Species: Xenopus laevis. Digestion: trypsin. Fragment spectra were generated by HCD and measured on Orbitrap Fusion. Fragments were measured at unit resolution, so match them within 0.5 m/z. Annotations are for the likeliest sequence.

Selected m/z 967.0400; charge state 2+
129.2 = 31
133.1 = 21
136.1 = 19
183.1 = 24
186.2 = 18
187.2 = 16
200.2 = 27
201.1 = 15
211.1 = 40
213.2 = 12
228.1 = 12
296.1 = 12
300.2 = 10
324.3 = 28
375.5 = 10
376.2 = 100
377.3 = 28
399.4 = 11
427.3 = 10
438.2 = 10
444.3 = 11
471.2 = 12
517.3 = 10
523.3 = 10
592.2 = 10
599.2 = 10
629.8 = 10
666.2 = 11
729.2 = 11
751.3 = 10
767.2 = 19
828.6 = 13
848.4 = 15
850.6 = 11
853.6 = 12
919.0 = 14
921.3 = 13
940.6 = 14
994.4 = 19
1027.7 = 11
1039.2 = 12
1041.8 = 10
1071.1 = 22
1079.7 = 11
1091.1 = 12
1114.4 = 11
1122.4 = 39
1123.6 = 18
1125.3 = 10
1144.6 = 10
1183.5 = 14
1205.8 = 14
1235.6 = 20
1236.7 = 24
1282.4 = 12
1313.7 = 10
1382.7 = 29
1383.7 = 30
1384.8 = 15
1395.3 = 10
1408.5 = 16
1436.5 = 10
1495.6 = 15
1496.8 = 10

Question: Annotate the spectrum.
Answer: [(666.2, "y6"), (767.2, "y7"), (994.4, "y9"), (1122.4, "y10"), (1235.6, "y11"), (1382.7, "y12"), (1495.6, "y13"), (853.6, "y15^2+"), (228.1, "b2"), (438.2, "b4"), (592.2, "y5-17"), (211.1, "b2-17"), (921.3, "b8-18"), (200.2, "a2"), (523.3, "a5"), (1123.6, "y10 13C"), (1383.7, "y12 13C"), (1496.8, "y13 13C")]

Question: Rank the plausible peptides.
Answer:
  NIPLIFLQNITGFMVGR (99%)

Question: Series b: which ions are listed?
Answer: b2 and b4.